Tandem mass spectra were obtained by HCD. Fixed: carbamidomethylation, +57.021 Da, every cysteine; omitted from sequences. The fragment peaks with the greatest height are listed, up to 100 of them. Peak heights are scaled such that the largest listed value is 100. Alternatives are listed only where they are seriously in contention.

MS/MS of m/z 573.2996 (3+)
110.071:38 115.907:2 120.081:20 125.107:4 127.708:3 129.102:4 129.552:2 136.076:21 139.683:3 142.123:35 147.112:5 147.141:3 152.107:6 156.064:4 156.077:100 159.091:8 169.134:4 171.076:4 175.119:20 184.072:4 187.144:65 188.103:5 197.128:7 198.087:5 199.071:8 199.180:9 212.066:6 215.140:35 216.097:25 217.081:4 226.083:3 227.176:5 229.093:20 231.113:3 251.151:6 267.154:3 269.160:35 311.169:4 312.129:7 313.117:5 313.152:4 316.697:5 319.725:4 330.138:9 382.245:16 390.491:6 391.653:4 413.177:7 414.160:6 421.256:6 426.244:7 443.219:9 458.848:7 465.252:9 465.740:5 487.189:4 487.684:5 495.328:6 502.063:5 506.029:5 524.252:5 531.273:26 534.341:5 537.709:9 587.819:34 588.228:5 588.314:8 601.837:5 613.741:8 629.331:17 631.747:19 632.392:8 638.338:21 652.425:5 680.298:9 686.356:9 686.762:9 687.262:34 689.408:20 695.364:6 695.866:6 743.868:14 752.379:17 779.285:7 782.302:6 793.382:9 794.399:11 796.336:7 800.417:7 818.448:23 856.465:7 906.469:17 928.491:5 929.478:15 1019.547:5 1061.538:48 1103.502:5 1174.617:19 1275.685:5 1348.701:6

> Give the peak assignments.
y1 = 156.077, y2 = 269.160, y3 = 382.245, y4 = 495.328, y5 = 632.392, y5++ = 316.697, y6 = 689.408, y7 = 818.448, y9 = 1061.538, y9++ = 531.273, y10 = 1174.617, y10++ = 587.819, y11 = 1275.685, y11++ = 638.338, y12++ = 695.364, y13++ = 752.379, b2 = 215.140, b4 = 443.219, y2-H2O = 251.151, y8-H2O = 928.491, y8-NH3 = 929.478, y8-NH3++ = 465.252, y11-H2O++ = 629.331, y12-H2O++ = 686.356, y13-NH3++ = 743.868, y14-NH3++ = 794.399, b2-H2O = 197.128, b3-H2O = 311.169, a2 = 187.144, internal-TN-CO = 188.103, internal-TN-H2O = 198.087, internal-II-CO = 199.180, internal-TN = 216.097, internal-II = 227.176, internal-NN = 229.093, internal-TNN-H2O = 312.129, internal-TNN = 330.138, internal-GHII = 421.256, imm H = 110.071, y12++ 13C = 695.866

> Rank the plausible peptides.
LTNNTLDQEGHIILH - firm

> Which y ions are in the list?
y1, y2, y3, y4, y5, y6, y7, y9, y10, y11, y12 and y13.

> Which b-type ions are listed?
b2 and b4.

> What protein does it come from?
MAX gene-associated protein (MGA, Q8IWI9), residues 181 to 195.